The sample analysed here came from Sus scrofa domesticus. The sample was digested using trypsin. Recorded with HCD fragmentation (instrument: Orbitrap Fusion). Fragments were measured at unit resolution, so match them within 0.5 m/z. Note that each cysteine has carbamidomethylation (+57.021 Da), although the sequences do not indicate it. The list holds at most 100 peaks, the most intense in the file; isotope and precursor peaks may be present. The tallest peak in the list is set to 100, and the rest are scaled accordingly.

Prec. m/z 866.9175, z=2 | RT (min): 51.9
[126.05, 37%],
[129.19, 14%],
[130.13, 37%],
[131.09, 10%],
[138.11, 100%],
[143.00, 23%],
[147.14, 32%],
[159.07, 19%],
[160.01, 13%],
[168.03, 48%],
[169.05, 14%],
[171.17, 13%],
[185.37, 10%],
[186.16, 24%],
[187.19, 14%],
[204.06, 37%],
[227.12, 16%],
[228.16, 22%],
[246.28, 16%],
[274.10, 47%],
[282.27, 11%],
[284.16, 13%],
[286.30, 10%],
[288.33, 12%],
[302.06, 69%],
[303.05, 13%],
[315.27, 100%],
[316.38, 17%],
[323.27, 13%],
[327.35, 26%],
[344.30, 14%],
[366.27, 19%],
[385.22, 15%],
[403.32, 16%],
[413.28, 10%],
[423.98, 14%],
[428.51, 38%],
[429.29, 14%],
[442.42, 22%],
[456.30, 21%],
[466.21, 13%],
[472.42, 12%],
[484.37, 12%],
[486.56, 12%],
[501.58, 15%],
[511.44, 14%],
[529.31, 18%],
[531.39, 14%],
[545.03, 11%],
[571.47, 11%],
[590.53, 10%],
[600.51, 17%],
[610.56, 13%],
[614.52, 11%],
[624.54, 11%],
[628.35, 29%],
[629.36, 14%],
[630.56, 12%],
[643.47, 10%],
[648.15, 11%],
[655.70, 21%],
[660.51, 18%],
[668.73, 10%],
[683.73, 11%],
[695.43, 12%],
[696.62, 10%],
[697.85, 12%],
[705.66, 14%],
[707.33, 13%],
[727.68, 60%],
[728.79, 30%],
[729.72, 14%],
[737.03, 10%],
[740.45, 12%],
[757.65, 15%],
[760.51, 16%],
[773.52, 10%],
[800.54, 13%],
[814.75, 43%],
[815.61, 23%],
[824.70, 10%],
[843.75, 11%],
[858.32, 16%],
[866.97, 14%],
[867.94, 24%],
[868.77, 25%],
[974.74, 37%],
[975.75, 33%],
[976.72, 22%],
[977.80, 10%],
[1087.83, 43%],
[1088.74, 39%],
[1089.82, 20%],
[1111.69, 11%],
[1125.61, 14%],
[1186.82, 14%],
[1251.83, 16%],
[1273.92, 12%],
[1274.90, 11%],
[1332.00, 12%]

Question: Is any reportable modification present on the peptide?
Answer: No reportable modification.

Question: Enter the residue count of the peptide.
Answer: Residue count: 16.

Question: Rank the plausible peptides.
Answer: DWTGSVLCSPSDLPAK
Estimated confidence: firm

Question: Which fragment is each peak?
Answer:
- 147.14: y1
- 274.10: a2
- 302.06: b2
- 315.27: y3
- 403.32: b3
- 428.51: y4
- 442.42: b4-H2O
- 529.31: b5-H2O
- 727.68: y7
- 728.79: y7 13C
- 814.75: y8
- 815.61: y8 13C
- 858.32: prec-H2O++
- 974.74: y9
- 1087.83: y10
- 1186.82: y11
- 1273.92: y12
- 1274.90: y12 13C